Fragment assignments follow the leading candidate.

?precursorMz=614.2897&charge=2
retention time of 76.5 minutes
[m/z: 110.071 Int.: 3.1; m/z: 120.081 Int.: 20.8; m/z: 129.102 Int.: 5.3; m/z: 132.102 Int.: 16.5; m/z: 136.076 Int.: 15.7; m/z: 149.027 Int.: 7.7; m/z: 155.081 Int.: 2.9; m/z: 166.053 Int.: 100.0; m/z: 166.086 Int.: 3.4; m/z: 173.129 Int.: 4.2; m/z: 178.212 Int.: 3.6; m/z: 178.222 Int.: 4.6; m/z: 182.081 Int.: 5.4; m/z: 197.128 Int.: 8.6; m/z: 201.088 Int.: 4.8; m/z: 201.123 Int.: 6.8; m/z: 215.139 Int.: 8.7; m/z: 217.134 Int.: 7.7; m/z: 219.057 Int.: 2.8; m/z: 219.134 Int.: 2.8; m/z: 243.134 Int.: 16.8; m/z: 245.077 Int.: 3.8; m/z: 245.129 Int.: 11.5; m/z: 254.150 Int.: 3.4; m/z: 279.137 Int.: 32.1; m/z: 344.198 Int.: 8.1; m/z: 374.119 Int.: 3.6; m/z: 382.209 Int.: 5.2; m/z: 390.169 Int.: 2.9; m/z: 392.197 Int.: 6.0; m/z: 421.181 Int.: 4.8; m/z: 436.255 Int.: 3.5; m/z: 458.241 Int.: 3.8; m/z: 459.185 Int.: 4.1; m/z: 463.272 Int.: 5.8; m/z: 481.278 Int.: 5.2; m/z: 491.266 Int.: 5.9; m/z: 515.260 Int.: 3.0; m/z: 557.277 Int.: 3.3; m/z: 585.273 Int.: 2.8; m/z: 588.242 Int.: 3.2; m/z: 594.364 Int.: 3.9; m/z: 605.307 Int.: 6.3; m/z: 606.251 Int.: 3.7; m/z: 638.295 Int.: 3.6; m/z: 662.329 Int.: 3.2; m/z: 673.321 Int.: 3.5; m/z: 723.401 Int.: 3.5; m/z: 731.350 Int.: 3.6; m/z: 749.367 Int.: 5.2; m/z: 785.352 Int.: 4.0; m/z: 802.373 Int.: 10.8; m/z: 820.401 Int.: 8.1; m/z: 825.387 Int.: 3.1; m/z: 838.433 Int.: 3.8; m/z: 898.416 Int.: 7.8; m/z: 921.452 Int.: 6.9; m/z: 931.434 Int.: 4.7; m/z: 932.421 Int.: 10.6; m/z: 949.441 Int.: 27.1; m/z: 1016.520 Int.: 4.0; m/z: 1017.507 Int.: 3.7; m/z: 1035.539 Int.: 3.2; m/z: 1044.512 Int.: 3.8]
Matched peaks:
y1+ +M(ox) 166.053
y2+ +I 279.137
b2+ +FP 245.129
b3+ +F 392.197
b4+ +V 491.266
b5+ +N 605.307
b6+ +G 662.329
b7+ +S 749.367
b8+ +A 820.401
b9+ +E 949.441
y2-CH4SO+ 215.139
y3-H2O+ 390.169
b7-H2O+ 731.350
b9-H2O+ 931.434
b9-NH3+ 932.421
b10-H2O+ 1044.512
a2+ 217.134
a4+ 463.272
a9+ 921.452
internal AE 201.088
internal EI 243.134
internal PFV 344.198
internal PFVN 458.241
internal PFVNG 515.260
immonium F 120.081
First choice: FPFVNGSAEIM(ox), probability 99%
Molecular formula: C56H82N12O17S; Theoretical neutral mass: 1226.5642 Da; Error: +0.6 ppm; Backbone bonds with an ion: 9 of 10; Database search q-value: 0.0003; Neutral mass: 1226.565 Da

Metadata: Sampled organism(s): Homo sapiens. The sample: extract: HLA-I bound peptides (immunoprecipitation). The spectra come from peptides that were not subjected to protease digestion. Instrument used: Orbitrap Fusion Lumos. Fragmentation used: HCD.